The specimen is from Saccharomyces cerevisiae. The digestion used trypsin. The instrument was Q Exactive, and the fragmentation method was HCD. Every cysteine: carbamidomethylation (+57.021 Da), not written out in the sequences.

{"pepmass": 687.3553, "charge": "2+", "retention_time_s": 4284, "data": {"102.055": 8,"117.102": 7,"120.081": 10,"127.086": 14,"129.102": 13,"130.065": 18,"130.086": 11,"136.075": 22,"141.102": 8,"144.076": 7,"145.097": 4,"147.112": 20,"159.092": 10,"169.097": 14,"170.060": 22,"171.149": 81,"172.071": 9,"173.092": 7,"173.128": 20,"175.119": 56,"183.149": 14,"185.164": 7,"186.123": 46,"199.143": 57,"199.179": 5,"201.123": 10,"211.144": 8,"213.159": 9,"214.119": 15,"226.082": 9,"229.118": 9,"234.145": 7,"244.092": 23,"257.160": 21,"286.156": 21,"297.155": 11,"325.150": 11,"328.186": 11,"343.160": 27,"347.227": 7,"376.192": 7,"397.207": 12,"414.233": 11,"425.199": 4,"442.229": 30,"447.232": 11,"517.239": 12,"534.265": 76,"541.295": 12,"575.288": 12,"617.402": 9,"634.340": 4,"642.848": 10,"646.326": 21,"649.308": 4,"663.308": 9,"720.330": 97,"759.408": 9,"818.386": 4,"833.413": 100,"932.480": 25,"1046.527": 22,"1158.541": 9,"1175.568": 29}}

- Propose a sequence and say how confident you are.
  VVENVLGEPFDR (prob. 99%)

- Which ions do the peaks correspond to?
  833.413 y7+, 720.330 y6+, 171.149 a2+, 534.265 y4+, 199.143 b2+, 175.119 y1+, 186.123 internal NV-CO, 442.229 b4+, 1175.568 y10+, 343.160 internal VEN, 932.480 y8+, 244.092 internal EN, 1046.527 y9+, 214.119 internal NV, 517.239 y4-NH3+, 541.295 b5+, 397.207 internal LGEP, 328.186 b3+, 414.233 a4+, 325.150 internal VEN-H2O, 120.081 F immonium, 201.123 internal VE-CO, 226.082 internal EN-H2O, 229.118 internal VE, 213.159 internal VL, 663.308 y5+, 1158.541 y10-NH3+, 102.055 E immonium, 185.164 internal VL-CO, 425.199 b4-NH3+

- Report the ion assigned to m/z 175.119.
  The ion at m/z 175.119 is y1+, corresponding to the last residue (R), charge 1+.

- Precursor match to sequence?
  Since the calculated m/z is 687.3566, the error works out to -1.9 ppm.